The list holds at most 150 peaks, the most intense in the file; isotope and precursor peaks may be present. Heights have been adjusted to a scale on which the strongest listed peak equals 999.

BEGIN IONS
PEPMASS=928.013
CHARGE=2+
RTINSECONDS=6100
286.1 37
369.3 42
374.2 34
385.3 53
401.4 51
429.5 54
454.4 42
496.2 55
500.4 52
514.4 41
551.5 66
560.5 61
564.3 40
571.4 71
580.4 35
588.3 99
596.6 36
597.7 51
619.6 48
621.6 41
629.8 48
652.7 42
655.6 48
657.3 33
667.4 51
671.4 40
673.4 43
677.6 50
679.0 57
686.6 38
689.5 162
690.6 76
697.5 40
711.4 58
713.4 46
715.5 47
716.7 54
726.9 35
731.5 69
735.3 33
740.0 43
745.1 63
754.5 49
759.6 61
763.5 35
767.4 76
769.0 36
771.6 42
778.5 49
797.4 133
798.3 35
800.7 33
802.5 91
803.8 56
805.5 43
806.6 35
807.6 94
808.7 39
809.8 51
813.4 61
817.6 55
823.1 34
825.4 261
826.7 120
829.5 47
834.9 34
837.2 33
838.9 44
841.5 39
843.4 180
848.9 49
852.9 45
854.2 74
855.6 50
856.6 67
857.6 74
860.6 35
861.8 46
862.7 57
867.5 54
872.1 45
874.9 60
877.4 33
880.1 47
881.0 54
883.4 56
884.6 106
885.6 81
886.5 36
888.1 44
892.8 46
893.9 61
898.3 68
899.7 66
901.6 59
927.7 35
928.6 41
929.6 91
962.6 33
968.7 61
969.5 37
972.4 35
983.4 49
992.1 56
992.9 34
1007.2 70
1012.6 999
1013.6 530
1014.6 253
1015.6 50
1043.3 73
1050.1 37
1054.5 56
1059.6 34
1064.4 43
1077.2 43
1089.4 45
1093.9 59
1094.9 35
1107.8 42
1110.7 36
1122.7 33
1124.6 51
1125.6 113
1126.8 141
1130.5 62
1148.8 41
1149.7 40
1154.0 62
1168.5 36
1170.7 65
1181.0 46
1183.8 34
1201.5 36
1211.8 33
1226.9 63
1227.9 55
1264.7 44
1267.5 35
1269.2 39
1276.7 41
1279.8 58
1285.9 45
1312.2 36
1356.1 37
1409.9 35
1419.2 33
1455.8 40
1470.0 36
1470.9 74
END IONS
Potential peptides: {"GLLTDETLPLLNESALR": "firm"}
Molecular formula: C81H139N21O28
Backbone bonds with an ion: 7 of 16
Fragment matches:
mz,ion
385.3,b4
500.4,b5
689.5,y6
690.6,y6 M+1
802.5,y7
825.4,b8-18
843.4,b8
1012.6,y9
1013.6,y9 M+1
1125.6,y10
1409.9,b13

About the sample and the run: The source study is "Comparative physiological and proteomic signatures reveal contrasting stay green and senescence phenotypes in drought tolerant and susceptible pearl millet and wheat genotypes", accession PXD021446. Organisms in this study: Triticum aestivum and [Pennisetum] glaucum subsp. monodii. Recorded for this sample: extract: total protein, SDS-PAGE pre-fractionated, in-gel tryptic digest. The sample was digested using trypsin. Instrument: LTQ Orbitrap Elite, CID. Low-resolution MS/MS; allow 0.5 m/z on fragment masses.